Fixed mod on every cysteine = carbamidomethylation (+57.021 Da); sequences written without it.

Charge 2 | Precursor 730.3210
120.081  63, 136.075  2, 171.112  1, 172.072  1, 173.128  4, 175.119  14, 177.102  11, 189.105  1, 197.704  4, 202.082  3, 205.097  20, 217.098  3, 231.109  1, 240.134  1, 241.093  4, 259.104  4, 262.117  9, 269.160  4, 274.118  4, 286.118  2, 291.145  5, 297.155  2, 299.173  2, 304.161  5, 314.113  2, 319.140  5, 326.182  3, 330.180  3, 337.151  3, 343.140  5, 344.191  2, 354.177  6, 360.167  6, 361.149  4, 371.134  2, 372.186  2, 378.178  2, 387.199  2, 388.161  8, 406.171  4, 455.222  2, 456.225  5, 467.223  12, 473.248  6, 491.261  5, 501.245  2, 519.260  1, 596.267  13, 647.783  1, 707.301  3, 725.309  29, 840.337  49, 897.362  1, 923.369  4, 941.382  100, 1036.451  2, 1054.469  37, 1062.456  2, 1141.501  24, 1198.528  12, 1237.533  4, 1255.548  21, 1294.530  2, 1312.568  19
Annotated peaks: y7+ (941.382), imm F (120.081), y6+ (840.337), y8+ (1054.469), y5+ (725.309), y9+ (1141.501), y11+ (1255.548), b2+ (205.097), y12+ (1312.568), y1+ (175.119), y4+ (596.267), y10+ (1198.528), y3+ (467.223), a2+ (177.102), b3+ (262.117), b5-H2O+ (388.161), b4+ (319.140), y2+ (304.161), a6+ (491.261), a4+ (291.145), b5+ (406.171), internal GGGS (259.104), y11-H2O+ (1237.533), y7-H2O+ (923.369), internal GGS (202.082), y5-H2O+ (707.301), y8-H2O+ (1036.451), b6-H2O+ (501.245), a5+ (378.178), imm Y (136.075), b6+ (519.260), internal GGG (172.072), y12-H2O++ (647.783)
Suggested sequence: FGGGSLTDEEYER
Conf.: high, 99%
Competing matches: -
Modifications: none
Formula: C62H90N16O25
Theoretical neutral mass: 1458.6263 Da
Intensity explained: 84%
Bonds covered: 12 of 12
Protein's organism: Sordaria macrospora
Measured neutral mass: 1458.627 Da
Peptide ends: one end was not made by the enzyme

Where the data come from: This sample is of Sordaria macrospora origin. Recorded for this sample: strain: R19027 (wild type); genotype: wild type; genome: PRJNA391581; material: mycelium; time: 7 days; medium: BMM liquid medium; method: trypsin digestion, pH 8. Enzyme used for proteolysis: trypsin.